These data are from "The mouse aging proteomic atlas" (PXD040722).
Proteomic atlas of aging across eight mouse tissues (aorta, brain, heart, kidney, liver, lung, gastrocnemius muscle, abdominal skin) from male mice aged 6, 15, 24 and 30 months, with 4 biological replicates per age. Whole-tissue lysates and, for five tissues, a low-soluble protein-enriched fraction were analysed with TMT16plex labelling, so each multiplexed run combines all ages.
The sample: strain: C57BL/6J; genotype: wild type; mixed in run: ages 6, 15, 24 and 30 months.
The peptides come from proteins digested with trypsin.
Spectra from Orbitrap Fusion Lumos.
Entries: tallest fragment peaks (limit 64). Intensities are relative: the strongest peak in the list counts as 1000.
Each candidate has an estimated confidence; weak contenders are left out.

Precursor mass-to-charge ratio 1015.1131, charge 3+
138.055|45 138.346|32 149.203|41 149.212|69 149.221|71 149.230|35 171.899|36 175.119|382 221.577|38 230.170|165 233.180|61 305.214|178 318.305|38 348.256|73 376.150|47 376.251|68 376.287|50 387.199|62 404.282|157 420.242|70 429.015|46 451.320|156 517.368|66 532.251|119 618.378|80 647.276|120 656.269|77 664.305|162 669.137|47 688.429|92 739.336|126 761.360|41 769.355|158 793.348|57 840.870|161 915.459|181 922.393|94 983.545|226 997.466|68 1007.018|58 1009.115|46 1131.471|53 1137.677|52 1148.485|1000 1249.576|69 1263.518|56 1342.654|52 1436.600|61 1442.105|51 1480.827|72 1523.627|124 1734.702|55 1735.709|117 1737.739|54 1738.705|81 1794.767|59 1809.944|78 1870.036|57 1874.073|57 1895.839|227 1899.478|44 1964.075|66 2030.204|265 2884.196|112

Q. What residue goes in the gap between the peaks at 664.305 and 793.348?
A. A difference of 129.043 is observed; it matches glutamate (E), residue mass 129.043.

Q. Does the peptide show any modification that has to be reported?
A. Reportable modification: yes; a TMTpro tag on the N-terminus.

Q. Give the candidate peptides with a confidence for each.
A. (tmtpro)-ALEEEEEDDRPYDPEEEYNPDR (confident, 99%)

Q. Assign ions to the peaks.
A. 175.119 y1, 305.214 intact tag, 348.256 a1, 376.150 internal PYD, 376.251 b1, 387.199 y3, 532.251 internal DRPY, 618.378 b3, 647.276 y5-NH3, 664.305 y5, 793.348 y6, 922.393 y7, 1009.115 p-H2O^3, 1148.485 y9, 1249.576 b8, 1263.518 y10, 1523.627 y12, 1794.767 y14, 1895.839 b13

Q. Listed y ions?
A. y1, y3, y5, y6, y7, y9, y10, y12 and y14.